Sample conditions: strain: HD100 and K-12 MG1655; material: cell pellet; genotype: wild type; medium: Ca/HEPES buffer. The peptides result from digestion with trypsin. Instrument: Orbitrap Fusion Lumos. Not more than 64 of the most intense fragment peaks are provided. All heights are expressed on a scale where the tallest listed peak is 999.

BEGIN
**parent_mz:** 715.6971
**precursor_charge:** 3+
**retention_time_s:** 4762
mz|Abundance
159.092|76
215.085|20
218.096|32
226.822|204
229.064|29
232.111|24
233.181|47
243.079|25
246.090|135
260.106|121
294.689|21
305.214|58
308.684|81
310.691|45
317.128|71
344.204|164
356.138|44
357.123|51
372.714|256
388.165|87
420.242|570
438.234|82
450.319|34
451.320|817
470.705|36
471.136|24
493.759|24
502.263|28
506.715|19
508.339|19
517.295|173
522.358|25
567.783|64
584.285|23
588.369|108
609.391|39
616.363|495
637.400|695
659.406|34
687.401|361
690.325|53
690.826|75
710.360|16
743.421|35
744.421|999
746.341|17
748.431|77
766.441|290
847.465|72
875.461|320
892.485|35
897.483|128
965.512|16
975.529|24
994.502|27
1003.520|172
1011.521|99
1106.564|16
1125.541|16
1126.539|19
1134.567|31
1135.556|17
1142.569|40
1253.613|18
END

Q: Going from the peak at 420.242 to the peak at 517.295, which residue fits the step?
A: gap=97.053; residue=proline (P); residue mass=97.053

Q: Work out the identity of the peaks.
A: 451.320 [y1 +K[+304.2071]] | 637.400 [y2 +W] | 766.441 [y3 +E] | 897.483 [y4 +M] | 1011.521 [y5 +N] | 1142.569 [y6 +M] | 420.242 [b1 +[+304.2071]-D] | 517.295 [b2 +P] | 616.363 [b3 +V] | 687.401 [b4 +A] | 744.421 [b5 +G] | 875.461 [b6 +M] | 1003.520 [b7 +Q] | 1134.567 [b8 +M] | 310.691 [y2-NH3++] | 748.431 [y3-H2O] | 994.502 [y5-NH3] | 1125.541 [y6-NH3] | 588.369 [a3] | 659.406 [a4] | 847.465 [a6] | 975.529 [a7] | 1106.564 [a8] | 218.096 [int MN-CO] | 232.111 [int MQ-CO] | 246.090 [int MN] | 260.106 [int MQ] | 317.128 [int GMQ] | 388.165 [int AGMQ] | 584.285 [int PVAGMQ] | 159.092 [imm(W)] | 305.214 [cleaved tag] | 1126.539 [y6-NH3 13C]

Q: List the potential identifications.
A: [+304.2071]-DPVAGMQMNMEWK[+304.2071]
Reliability: secure

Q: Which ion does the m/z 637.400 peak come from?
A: The ion observed at m/z 637.400 is y2. It represents the last 2 residues (WK), charge 1+.

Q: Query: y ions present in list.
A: y1, y2, y3, y4, y5 and y6.